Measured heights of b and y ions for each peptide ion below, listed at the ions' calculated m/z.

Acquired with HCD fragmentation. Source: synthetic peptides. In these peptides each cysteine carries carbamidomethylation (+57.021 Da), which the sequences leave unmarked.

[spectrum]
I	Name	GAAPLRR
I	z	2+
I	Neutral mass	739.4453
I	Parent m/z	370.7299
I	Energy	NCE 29
peak_mz Int. ion
129.066 0.553 b2
175.119 1.000 y1
271.182 0.715 y4^2
306.701 0.362 y5^2
342.219 0.094 y6^2
541.357 0.151 y4

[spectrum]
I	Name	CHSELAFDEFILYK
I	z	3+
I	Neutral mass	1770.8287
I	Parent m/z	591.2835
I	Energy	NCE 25
peak_mz Int. ion
147.113 0.119 y1
298.097 0.069 b2
310.176 0.188 y2
314.131 0.023 b5^2
349.650 0.086 b6^2
423.184 0.086 b7^2
423.260 0.222 y3
464.245 0.031 y7^2
480.698 0.025 b8^2
514.171 0.165 b4
536.344 0.175 y4
537.779 0.209 y8^2
545.219 0.070 b9^2
618.753 0.064 b10^2
627.255 0.503 b5
683.413 0.354 y5
698.293 1.000 b6
812.455 0.375 y6
845.361 0.149 b7
927.482 0.736 y7
960.388 0.113 b8
1074.551 0.267 y8
1089.431 0.113 b9
1145.588 0.024 y9
1236.499 0.091 b10

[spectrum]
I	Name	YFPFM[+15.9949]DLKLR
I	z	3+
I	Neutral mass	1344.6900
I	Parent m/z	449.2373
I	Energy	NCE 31
peak_mz Int. ion
175.119 0.177 y1
288.203 0.105 y2
311.139 0.192 b2
416.298 0.116 y3
469.760 0.324 y7^2
518.286 1.000 y8^2
529.382 0.130 y4
644.409 0.130 y5
791.444 0.184 y6
938.513 0.093 y7

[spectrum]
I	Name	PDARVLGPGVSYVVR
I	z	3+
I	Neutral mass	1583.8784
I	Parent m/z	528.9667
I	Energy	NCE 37
peak_mz Int. ion
175.119 0.332 y1
213.087 0.063 b2
220.616 0.085 b4^2
268.663 0.014 y4^2
270.150 0.056 b5^2
274.187 0.110 y2
284.124 0.008 b3
326.692 0.033 b6^2
355.203 0.069 b7^2
373.256 0.300 y3
403.730 0.040 b8^2
432.240 0.135 b9^2
438.751 0.078 y8^2
440.225 0.129 b4
481.775 0.019 b10^2
525.291 0.019 b11^2
536.319 0.312 y4
539.294 0.083 b5
623.351 1.000 y5
651.388 0.163 y12^2
652.378 0.133 b6
686.907 0.317 y13^2
709.399 0.441 b7
722.420 0.173 y6
744.420 0.471 y14^2
779.441 0.422 y7
863.473 0.370 b9
876.494 0.078 y8
933.515 0.128 y9
962.542 0.029 b10
1046.599 0.034 y10
1145.668 0.020 y11

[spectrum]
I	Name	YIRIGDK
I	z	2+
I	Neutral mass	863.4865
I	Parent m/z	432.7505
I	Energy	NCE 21
peak_mz Int. ion
147.113 0.031 y1
262.140 0.004 y2
277.155 0.007 b2
319.161 0.004 y3
351.219 0.004 y6^2
359.698 0.002 b6^2
433.256 1.000 b3
546.340 0.004 b4
588.346 0.031 y5
603.361 0.004 b5
701.430 0.007 y6
718.388 0.062 b6

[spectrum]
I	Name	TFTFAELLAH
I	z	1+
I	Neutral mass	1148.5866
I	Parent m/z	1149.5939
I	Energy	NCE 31
peak_mz Int. ion
156.077 1.000 y1
227.114 0.713 y2
249.123 0.338 b2
340.198 0.590 y3
350.171 0.263 b3
453.282 0.476 y4
497.239 0.134 b4
568.277 0.321 b5
582.325 0.255 y5
653.362 0.196 y6
697.319 0.712 b6
800.430 0.086 y7
810.403 0.499 b7
901.478 0.071 y8
923.487 0.127 b8
994.524 0.130 b9

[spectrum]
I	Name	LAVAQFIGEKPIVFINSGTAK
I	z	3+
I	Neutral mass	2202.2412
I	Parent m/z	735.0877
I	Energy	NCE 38
peak_mz Int. ion
147.113 0.128 y1
185.128 1.000 b2
218.150 0.124 y2
284.197 0.319 b3
319.198 0.104 y3
355.234 0.094 b4
376.219 0.123 y4
419.227 0.044 y8^2
463.251 0.196 y5
483.293 0.038 b5
525.303 0.045 y10^2
573.830 0.029 y11^2
577.294 0.343 y6
630.361 0.039 b6
637.877 0.049 y12^2
690.378 0.208 y7
730.909 0.024 y14^2
743.445 0.017 b7
787.451 0.063 y15^2
837.446 0.327 y8
860.985 0.035 y16^2
925.015 0.020 y17^2
929.509 0.018 b9
936.515 0.207 y9
960.533 0.048 y18^2
1045.586 0.017 y20^2
1049.599 0.040 y10
1057.604 0.014 b10
1146.652 0.521 y11
1274.747 0.055 y12
1460.811 0.101 y14
1573.895 0.026 y15

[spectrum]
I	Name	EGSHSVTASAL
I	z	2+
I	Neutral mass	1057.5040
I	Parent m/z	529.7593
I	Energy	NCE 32
peak_mz Int. ion
132.102 1.000 y1
203.139 0.597 y2
290.171 0.091 y3
349.659 0.044 b7^2
385.177 0.049 b8^2
411.162 0.139 b4
428.693 0.067 b9^2
498.194 0.209 b5
597.263 0.361 b6
698.310 0.220 b7
769.348 0.377 b8
856.380 0.424 b9
927.417 0.203 b10

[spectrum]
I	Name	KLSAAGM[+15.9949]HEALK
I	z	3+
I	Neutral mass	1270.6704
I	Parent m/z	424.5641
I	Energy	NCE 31
peak_mz Int. ion
147.113 1.000 y1
242.186 0.234 b2
260.197 0.214 y2
299.171 0.248 y5^2
331.234 0.286 y3
372.689 0.060 y6^2
400.255 0.086 b4
401.200 0.177 y7^2
406.708 0.150 b8^2
436.718 0.543 y8^2
460.277 0.284 y4
471.229 0.455 b9^2
471.293 0.027 b5
472.237 0.398 y9^2
506.748 0.529 b10^2
515.753 0.847 y10^2
528.314 0.188 b6
563.290 0.114 b11^2
572.295 0.308 y11^2
597.336 0.381 y5
675.349 0.042 b7
744.371 0.069 y6
801.392 0.222 y7
812.408 0.029 b8
872.429 0.229 y8
943.467 0.109 y9
1012.488 0.021 b10
1030.499 0.070 y10

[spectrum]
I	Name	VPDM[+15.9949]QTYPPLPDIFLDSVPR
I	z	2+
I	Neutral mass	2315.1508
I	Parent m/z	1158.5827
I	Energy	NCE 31
peak_mz Int. ion
272.172 0.063 y2
458.272 0.146 y4
459.191 0.038 b4
573.299 0.048 y5
587.249 0.037 b5
688.297 0.092 b6
733.406 0.166 y13^2
851.360 0.087 b7
946.536 0.109 y8
1158.615 0.303 y10
1368.752 0.124 y12
1465.805 1.000 y13
1628.868 0.103 y14
1729.916 0.066 y15

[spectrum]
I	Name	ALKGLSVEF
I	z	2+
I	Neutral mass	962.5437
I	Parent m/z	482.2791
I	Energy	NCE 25
peak_mz Int. ion
166.086 1.000 y1
185.128 0.076 b2
285.684 0.008 b6^2
295.129 0.199 y2
313.223 0.022 b3
335.218 0.010 b7^2
370.245 0.028 b4
394.197 0.010 y3
399.740 0.099 b8^2
481.229 0.029 y4
483.329 0.197 b5
570.361 0.170 b6
669.429 0.568 b7
779.430 0.282 y7
798.472 0.666 b8
892.514 0.025 y8